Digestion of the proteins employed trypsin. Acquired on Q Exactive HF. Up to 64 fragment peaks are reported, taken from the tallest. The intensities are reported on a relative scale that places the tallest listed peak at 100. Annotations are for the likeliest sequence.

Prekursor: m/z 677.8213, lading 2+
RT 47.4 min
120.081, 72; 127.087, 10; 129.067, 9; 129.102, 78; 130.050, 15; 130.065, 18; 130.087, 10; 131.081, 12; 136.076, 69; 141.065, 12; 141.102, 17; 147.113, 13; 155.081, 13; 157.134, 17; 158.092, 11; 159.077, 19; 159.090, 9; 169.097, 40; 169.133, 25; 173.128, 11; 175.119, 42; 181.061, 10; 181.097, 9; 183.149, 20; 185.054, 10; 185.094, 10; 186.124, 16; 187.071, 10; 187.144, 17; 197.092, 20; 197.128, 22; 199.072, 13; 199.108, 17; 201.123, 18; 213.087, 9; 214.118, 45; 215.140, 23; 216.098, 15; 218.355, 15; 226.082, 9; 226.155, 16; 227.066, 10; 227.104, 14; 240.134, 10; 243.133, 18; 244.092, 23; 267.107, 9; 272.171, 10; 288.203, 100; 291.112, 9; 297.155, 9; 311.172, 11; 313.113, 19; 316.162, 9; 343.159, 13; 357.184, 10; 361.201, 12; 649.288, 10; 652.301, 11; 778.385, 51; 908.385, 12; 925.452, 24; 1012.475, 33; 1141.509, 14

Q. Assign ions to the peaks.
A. immonium F at 120.08, y1-NH3 at 158.09, y1 at 175.12, a2 at 186.12, b2-NH3 at 197.09, b2 at 214.12, y2 at 288.20, b3 at 343.16, y7 at 778.39, y8 at 925.45, y9 at 1012.48

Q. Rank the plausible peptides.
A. VNESFGFNGDLR
How sure: confident, 99%

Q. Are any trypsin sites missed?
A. No.

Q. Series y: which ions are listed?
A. y1, y2, y7, y8 and y9.

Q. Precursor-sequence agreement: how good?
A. Theoretical m/z 677.8229; mass error -2.4 ppm.